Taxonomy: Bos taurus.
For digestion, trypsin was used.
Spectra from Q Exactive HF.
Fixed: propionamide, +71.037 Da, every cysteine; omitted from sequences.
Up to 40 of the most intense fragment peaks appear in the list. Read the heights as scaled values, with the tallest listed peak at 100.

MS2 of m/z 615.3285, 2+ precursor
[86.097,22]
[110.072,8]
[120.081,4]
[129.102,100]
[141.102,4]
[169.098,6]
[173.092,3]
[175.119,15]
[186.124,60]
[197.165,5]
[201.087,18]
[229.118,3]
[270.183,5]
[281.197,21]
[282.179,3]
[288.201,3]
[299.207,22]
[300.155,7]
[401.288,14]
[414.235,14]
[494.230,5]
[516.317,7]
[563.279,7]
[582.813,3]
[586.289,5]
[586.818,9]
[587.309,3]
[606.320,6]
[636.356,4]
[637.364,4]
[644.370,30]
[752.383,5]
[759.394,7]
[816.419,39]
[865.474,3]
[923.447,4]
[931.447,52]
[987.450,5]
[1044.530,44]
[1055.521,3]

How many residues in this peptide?
Peptide length = 11 residues.

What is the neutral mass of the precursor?
Neutral mass: 1228.642 Da; formula: (m/z − 1.00728) × 2.

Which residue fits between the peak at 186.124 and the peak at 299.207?
The residue mass of leucine or isoleucine (L/I) is 113.084, which matches the gap of 113.083.

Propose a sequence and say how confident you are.
GKLDGN[Deamidated]QDLIR (confident)

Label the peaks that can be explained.
86.097 immonium L/I | 169.098 b2-NH3+ | 175.119 y1+ | 186.124 b2+ | 229.118 LD internal | 281.197 b3-H2O+ | 282.179 b3-NH3+ | 288.201 y2+ | 299.207 b3+ | 401.288 y3+ | 414.235 b4+ | 516.317 y4+ | 586.289 b6+ | 586.818 y10++ | 606.320 precursor-H2O++ | 644.370 y5+ | 759.394 y6+ | 816.419 y7+ | 931.447 y8+ | 1044.530 y9+

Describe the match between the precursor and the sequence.
With a calculated m/z of 615.3279, the error comes to +1.0 ppm.

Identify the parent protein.
Isocitrate dehydrogenase [NADP], mitochondrial (IDH2, Q04467), residues 383 to 393.

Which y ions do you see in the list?
y1, y2, y3, y4, y5, y6, y7, y8, y9 and y10.

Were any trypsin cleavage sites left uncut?
Uncut after K2; total 1.